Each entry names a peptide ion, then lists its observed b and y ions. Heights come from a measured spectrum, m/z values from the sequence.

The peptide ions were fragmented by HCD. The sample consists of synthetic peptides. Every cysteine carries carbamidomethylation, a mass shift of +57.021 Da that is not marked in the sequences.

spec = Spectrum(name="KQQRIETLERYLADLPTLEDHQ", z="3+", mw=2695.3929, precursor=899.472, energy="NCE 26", peakList=[(147.076, 0.43, "y1"), (284.135, 0.29, "y2"), (399.162, 0.14, "y3"), (872.971, 1.00, "b14^2"), (929.513, 0.29, "b15^2"), (952.473, 0.29, "y8"), (1149.626, 0.29, "b19^2"), (1207.140, 0.57, "b20^2")])

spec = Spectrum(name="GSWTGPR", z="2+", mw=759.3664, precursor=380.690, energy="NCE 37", peakList=[(145.061, 0.07, "b2"), (175.119, 0.46, "y1"), (272.172, 0.13, "y2"), (329.193, 0.49, "y3"), (430.241, 1.00, "y4"), (616.320, 0.13, "y5")])

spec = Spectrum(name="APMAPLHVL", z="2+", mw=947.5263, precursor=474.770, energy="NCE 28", peakList=[(132.102, 0.10, "y1"), (169.097, 0.33, "b2"), (231.170, 0.09, "y2"), (289.687, 0.06, "y5^2"), (300.138, 0.24, "b3"), (359.689, 0.20, "b7^2"), (368.229, 0.18, "y3"), (371.175, 0.16, "b4"), (390.725, 0.02, "y7^2"), (409.223, 0.05, "b8^2"), (439.252, 1.00, "y8^2"), (481.313, 0.02, "y4"), (578.366, 0.56, "y5"), (581.312, 0.07, "b6"), (649.403, 0.43, "y6"), (718.370, 0.07, "b7"), (780.444, 0.46, "y7"), (877.496, 0.08, "y8")])

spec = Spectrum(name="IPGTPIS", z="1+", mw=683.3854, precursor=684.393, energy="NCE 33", peakList=[(211.144, 0.71, "b2"), (219.134, 0.07, "y2"), (268.166, 0.13, "b3"), (316.187, 1.00, "y3"), (369.213, 0.55, "b4"), (417.234, 0.09, "y4"), (466.266, 0.22, "b5"), (571.309, 0.53, "y6"), (579.350, 0.15, "b6")])

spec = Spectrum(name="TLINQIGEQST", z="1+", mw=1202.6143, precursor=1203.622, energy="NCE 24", peakList=[(215.139, 0.03, "b2"), (328.223, 0.04, "b3"), (335.156, 0.03, "y3"), (442.266, 0.06, "b4"), (464.199, 0.01, "y4"), (521.220, 0.05, "y5"), (570.325, 0.51, "b5"), (634.304, 0.49, "y6"), (683.409, 1.00, "b6"), (740.430, 0.14, "b7"), (762.363, 0.21, "y7"), (869.473, 0.41, "b8"), (876.406, 0.31, "y8"), (989.490, 0.13, "y9"), (997.531, 0.51, "b9"), (1084.563, 0.36, "b10")])

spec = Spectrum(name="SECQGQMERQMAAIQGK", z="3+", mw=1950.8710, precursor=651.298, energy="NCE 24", peakList=[(204.134, 0.04, "y2"), (217.082, 0.33, "b2"), (332.193, 0.04, "y3"), (377.113, 0.13, "b3"), (445.277, 0.04, "y4"), (501.779, 0.08, "y9^2"), (505.171, 0.06, "b4"), (516.314, 0.08, "y5"), (553.721, 0.02, "b9^2"), (566.301, 0.12, "y10^2"), (587.351, 0.17, "y6"), (617.751, 0.06, "b10^2"), (631.821, 0.19, "y11^2"), (683.271, 0.06, "b11^2"), (690.251, 0.02, "b6"), (695.850, 0.08, "y12^2"), (718.392, 0.04, "y7"), (718.789, 0.04, "b12^2"), (724.361, 0.71, "y13^2"), (788.390, 0.46, "y14^2"), (846.450, 0.02, "y8"), (868.405, 1.00, "y15^2")])

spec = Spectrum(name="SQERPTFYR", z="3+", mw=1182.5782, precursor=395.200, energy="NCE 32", peakList=[(175.119, 0.37, "y1"), (216.098, 0.13, "b2"), (243.129, 0.01, "y3^2"), (338.182, 0.26, "y2"), (342.179, 0.16, "y5^2"), (420.230, 0.43, "y6^2"), (484.751, 1.00, "y7^2"), (485.251, 0.84, "y3"), (501.242, 0.04, "b4"), (548.780, 0.29, "y8^2"), (586.298, 0.20, "y4"), (683.351, 0.71, "y5"), (699.342, 0.01, "b6")])

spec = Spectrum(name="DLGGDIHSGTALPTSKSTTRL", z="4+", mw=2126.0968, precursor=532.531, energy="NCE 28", peakList=[(132.102, 0.03, "y1"), (229.118, 0.09, "b2"), (286.140, 0.01, "b3"), (495.783, 0.10, "y9^2"), (519.618, 0.06, "y15^3"), (557.313, 0.05, "y16^3"), (577.330, 0.04, "y5"), (614.662, 0.08, "y18^3"), (633.669, 1.00, "y19^3"), (666.878, 0.03, "y13^2"), (710.394, 0.05, "y14^2"), (778.923, 0.05, "y15^2"), (792.457, 0.01, "y7"), (990.558, 0.03, "y9")])

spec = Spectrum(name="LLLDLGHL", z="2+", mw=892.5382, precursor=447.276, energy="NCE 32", peakList=[(227.175, 0.44, "b2"), (269.161, 0.58, "y2"), (326.182, 0.36, "y3"), (439.266, 0.40, "y4"), (554.293, 0.49, "y5"), (667.377, 1.00, "y6"), (762.451, 0.03, "b7"), (780.461, 0.25, "y7")])

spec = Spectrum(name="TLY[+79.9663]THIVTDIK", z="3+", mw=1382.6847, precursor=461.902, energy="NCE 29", peakList=[(147.113, 0.76, "y1"), (215.139, 0.20, "b2"), (260.197, 1.00, "y2"), (348.641, 0.05, "b5^2"), (375.224, 0.03, "y3"), (405.183, 0.10, "b6^2"), (413.245, 0.05, "y7^2"), (463.769, 0.05, "y8^2"), (476.271, 0.14, "y4"), (562.755, 0.10, "b9^2"), (575.340, 0.25, "y5"), (585.284, 0.64, "y9^2"), (641.826, 0.31, "y10^2"), (688.424, 0.12, "y6"), (696.275, 0.18, "b5"), (825.483, 0.05, "y7"), (908.428, 0.04, "b7")])

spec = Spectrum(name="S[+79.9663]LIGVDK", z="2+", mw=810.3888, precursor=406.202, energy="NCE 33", peakList=[(147.113, 0.21, "y1"), (262.140, 0.55, "y2"), (266.160, 0.06, "y5^2"), (281.090, 0.03, "b2"), (361.208, 0.12, "y3"), (394.174, 0.02, "b3"), (418.230, 1.00, "y4"), (531.314, 0.74, "y5"), (644.398, 0.08, "y6")])

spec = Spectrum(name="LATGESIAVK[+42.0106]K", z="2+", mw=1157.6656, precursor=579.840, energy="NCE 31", peakList=[(147.113, 0.31, "y1"), (185.128, 0.66, "b2"), (286.176, 0.14, "b3"), (317.218, 0.60, "y2"), (416.287, 0.34, "y3"), (487.324, 0.65, "y4"), (487.779, 0.08, "y9^2"), (559.272, 0.03, "b6"), (600.408, 0.24, "y5"), (687.440, 0.72, "y6"), (816.483, 0.27, "y7"), (873.504, 0.71, "y8"), (974.552, 1.00, "y9"), (1045.589, 0.31, "y10")])

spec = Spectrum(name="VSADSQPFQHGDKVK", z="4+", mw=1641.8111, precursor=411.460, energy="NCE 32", peakList=[(147.113, 0.58, "y1"), (187.108, 0.39, "b2"), (246.181, 0.21, "y2"), (258.145, 0.05, "b3"), (342.195, 0.14, "y6^2"), (352.526, 0.14, "y9^3"), (373.172, 0.56, "b4"), (374.276, 0.22, "y3"), (406.225, 0.06, "y7^2"), (460.204, 0.18, "b5"), (479.759, 0.38, "y8^2"), (489.303, 0.05, "y4"), (528.285, 1.00, "y9^2"), (546.325, 0.39, "y5"), (635.831, 0.02, "y11^2"), (683.383, 0.55, "y6"), (693.344, 0.03, "y12^2"), (811.442, 0.12, "y7"), (958.510, 0.14, "y8"), (1055.563, 0.10, "y9")])